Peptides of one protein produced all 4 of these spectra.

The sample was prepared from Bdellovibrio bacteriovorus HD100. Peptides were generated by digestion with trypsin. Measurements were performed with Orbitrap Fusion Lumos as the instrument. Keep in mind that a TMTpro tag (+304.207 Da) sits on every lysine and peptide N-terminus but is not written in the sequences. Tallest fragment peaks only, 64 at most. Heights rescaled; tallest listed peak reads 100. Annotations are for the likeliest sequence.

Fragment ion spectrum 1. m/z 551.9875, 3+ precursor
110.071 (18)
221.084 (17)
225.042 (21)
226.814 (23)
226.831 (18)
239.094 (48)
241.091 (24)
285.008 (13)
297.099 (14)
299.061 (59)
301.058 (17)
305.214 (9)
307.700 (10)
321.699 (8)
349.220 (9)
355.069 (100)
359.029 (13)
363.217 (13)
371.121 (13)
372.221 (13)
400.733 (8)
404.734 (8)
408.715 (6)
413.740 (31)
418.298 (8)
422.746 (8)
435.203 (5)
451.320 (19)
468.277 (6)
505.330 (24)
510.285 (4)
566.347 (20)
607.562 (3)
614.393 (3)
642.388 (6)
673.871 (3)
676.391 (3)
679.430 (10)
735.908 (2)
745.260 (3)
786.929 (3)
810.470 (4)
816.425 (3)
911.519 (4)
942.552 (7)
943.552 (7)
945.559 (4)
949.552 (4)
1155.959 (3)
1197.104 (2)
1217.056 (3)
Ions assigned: 110.071 [imm(H)], 305.214 [tag ion], 321.699 [b3^2], 363.217 [b4-H2O^2], 372.221 [b4^2], 413.740 [b5-H2O^2], 418.298 [b1], 422.746 [b5^2], 451.320 [y1], 505.330 [b2], 566.347 [y2], 614.393 [a3], 642.388 [b3], 679.430 [y3], 810.470 [y4], 911.519 [y5]
Top candidate: LSHTTMIDK
Estimated probability: 0.99

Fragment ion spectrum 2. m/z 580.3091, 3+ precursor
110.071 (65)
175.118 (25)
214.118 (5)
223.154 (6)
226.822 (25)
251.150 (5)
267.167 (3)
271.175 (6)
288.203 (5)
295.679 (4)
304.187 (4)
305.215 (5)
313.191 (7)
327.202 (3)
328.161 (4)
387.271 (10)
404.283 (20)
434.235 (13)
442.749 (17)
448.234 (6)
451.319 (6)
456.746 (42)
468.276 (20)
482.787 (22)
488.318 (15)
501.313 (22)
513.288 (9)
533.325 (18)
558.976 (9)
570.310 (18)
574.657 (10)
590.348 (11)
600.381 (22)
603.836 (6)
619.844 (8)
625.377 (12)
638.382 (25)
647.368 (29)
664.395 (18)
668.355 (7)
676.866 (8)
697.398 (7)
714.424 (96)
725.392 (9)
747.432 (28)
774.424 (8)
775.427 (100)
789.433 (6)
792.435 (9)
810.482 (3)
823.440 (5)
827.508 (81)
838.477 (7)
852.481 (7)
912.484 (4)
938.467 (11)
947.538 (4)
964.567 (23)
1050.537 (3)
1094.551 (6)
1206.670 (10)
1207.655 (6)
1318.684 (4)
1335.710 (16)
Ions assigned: 110.071 [imm(H)], 175.118 [y1], 304.187 [y5-H2O^2], 305.215 [tag ion], 313.191 [y5^2], 387.271 [y3], 468.276 [b1], 488.318 [y4], 558.976 [precursor-CH4SO^3], 625.377 [y5], 638.382 [b3], 823.440 [y7-CH4SO], 852.481 [b5], 938.467 [y8-CH4SO], 1050.537 [b7-CH4SO], 1094.551 [y10-CH4SO]
Top candidate: YIGVDM[Oxidation]DHTLVR
Estimated probability: 0.95

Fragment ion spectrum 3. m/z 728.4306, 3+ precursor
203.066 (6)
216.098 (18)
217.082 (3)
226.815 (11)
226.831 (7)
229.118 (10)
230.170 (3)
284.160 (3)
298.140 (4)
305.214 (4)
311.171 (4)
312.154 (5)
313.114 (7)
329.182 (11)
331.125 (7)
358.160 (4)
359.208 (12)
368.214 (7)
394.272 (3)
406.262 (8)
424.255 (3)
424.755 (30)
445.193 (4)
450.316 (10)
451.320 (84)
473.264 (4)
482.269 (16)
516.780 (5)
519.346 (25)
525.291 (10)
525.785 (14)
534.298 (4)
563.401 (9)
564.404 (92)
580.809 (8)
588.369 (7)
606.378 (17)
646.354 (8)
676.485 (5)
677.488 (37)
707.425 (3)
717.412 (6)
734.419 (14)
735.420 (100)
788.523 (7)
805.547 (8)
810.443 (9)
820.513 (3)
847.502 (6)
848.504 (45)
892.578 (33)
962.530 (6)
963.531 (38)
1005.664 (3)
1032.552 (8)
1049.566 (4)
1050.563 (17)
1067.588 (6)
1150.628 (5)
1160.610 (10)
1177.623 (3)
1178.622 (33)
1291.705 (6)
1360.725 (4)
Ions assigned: 203.066 [internal-DS], 216.098 [internal-SQ], 217.082 [internal-SE], 229.118 [internal-ID], 305.214 [tag ion], 311.171 [internal-SQI-H2O], 313.114 [internal-DSQ-H2O], 329.182 [internal-SQI], 331.125 [internal-DSQ], 358.160 [internal-EID], 406.262 [b1], 445.193 [internal-SEID], 451.320 [y1], 519.346 [b2], 564.404 [y2], 588.369 [b3-H2O], 606.378 [b3], 677.488 [y3], 707.425 [a4], 717.412 [b4-H2O], 735.420 [b4], 788.523 [y4-NH3], 805.547 [y4], 820.513 [a5], 848.504 [b5], 892.578 [y5], 963.531 [b6], 1005.664 [y6], 1032.552 [b7-H2O], 1050.563 [b7], 1150.628 [a8], 1160.610 [b8-H2O], 1178.622 [b8], 1291.705 [b9], 1360.725 [b10-H2O]
Top candidate: TISEIDSQISQLIK
Estimated probability: 0.99

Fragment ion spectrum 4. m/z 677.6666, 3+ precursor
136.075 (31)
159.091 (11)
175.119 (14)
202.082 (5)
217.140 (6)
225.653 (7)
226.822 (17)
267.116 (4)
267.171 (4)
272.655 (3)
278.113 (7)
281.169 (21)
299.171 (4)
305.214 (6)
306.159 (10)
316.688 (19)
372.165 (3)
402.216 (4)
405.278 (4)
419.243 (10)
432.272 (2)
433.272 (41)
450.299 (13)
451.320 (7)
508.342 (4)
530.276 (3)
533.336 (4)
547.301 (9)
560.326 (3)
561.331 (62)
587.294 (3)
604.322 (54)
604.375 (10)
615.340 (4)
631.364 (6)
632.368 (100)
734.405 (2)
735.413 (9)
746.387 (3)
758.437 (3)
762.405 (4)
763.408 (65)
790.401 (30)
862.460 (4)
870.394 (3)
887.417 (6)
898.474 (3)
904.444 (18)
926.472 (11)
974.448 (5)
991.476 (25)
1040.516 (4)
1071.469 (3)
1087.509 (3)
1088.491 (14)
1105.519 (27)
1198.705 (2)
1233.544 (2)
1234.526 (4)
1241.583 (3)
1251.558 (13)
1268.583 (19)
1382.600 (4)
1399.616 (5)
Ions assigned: 136.075 [imm(Y)], 159.091 [imm(W)], 175.119 [y1], 202.082 [internal-NS], 278.113 [internal-YN], 299.171 [internal-GQL], 305.214 [tag ion], 306.159 [y2], 372.165 [internal-WGQ], 402.216 [y3-NH3], 405.278 [a1], 419.243 [y3], 433.272 [b1], 530.276 [y4-NH3], 533.336 [a2], 547.301 [y4], 561.331 [b2], 587.294 [y5-NH3], 604.322 [y5], 604.375 [a3], 615.340 [b3-NH3], 632.368 [b3], 735.413 [a4], 746.387 [b4-NH3], 763.408 [b4], 790.401 [y6], 887.417 [y7-NH3], 898.474 [a5], 904.444 [y7], 926.472 [b5], 974.448 [y8-NH3], 991.476 [y8], 1040.516 [b6], 1087.509 [y9-H2O], 1088.491 [y9-NH3], 1105.519 [y9], 1241.583 [b8], 1251.558 [y10-NH3], 1268.583 [y10], 1382.600 [y11-NH3], 1399.616 [y11]
Top candidate: QQAMYNSNWGQLMR
Estimated probability: 0.99

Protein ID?
5'-nucleotidase (Bd3551, Q6MHJ1).

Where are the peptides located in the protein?
YIGVDMDHTLVR (18-29), LSHTTMIDK (38-46), TISEIDSQISQLIK (382-395), QQAMYNSNWGQLMR (397-410).

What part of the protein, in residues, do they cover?
A total of 49 of 457 residues (11%).